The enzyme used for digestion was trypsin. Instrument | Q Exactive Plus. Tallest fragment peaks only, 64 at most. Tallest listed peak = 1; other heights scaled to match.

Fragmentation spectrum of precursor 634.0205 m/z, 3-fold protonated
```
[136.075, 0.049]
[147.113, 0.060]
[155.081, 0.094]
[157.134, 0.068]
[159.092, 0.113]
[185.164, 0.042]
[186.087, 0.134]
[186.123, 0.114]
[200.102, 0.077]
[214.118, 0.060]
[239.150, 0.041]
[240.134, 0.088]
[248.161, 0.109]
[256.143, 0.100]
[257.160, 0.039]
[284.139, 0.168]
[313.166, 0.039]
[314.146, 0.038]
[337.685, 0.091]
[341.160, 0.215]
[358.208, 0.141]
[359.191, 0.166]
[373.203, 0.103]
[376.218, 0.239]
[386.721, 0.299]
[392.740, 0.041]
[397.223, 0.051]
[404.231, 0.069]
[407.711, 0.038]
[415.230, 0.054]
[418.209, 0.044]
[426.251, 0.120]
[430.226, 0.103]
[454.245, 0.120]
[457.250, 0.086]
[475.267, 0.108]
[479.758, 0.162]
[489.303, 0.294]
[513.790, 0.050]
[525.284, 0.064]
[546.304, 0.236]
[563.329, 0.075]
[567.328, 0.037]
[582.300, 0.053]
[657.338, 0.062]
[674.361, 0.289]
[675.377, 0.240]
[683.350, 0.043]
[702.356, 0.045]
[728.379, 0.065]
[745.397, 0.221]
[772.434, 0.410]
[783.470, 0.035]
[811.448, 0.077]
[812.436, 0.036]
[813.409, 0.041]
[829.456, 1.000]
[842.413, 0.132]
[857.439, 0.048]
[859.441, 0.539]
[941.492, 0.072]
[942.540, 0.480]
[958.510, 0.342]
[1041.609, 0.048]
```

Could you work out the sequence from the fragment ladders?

Precursor m/z 634.0205, charge 3+, neutral mass 1899.040 Da.

The y series goes from the C-terminus, and its starting value is water plus a proton (19.018):
y1 147.113: +128.095 = K
y2 248.161: +101.048 = T
y3 376.218: +128.057 = Q
y4 489.303: +113.085 = L/I
y5 675.377: +186.074 = W
y6 772.434: +97.057 = P
y7 829.456: +57.022 = G
y8 942.540: +113.084 = L/I
y9 1041.609: +99.069 = V
What remains between the final y ion and the whole peptide (MH+)? 858.44 = a gap, not read here

b series, read from the N-terminus, beginning at a proton (1.007):
b2 257.160: +256.153 = a gap (could be K + Q, in either order)
b3 404.231: +147.071 = F
b4 475.267: +71.036 = A
b5 546.304: +71.037 = A
b6 674.361: +128.057 = Q
b7 745.397: +71.036 = A
b8 859.441: +114.044 = N
b9 958.510: +99.069 = V

From these steps alone: <256.153>FAAQANVLGPWLQTK. Read L as L or I.

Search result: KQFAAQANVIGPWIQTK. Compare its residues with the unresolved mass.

- KQ: calculated 256.154, observed 256.153
Peptide mass: 1899.037 Da (calculated).

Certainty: almost certain, 99%
What each peak is: 147.113 = y1 | 155.081 = GP internal | 159.092 = imm. W | 186.087 = AN internal | 186.123 = NV-CO internal | 200.102 = AQ internal | 214.118 = NV internal | 239.150 = b2-H2O | 240.134 = b2-NH3 | 248.161 = y2 | 256.143 = PW-CO internal | 257.160 = b2 | 284.139 = PW internal | 314.146 = QAN internal | 337.685 = b6++ | 341.160 = GPW internal | 358.208 = y3-H2O | 359.191 = y3-NH3 | 373.203 = b7++ | 376.218 = y3 | 386.721 = y6++ | 397.223 = PWI internal | 404.231 = b3 | 415.230 = y7++ | 418.209 = QFAA internal | 430.226 = b8++ | 454.245 = IGPW internal | 475.267 = b4 | 479.758 = b9++ | 489.303 = y4 | 525.284 = PWIQ internal | 546.304 = b5 | 657.338 = b6-NH3 | 674.361 = b6 | 675.377 = y5 | 728.379 = b7-NH3 | 745.397 = b7 | 772.434 = y6 | 811.448 = y7-H2O | 812.436 = y7-NH3 | 829.456 = y7 | 842.413 = b8-NH3 | 859.441 = b8 | 942.540 = y8 | 958.510 = b9 | 1041.609 = y9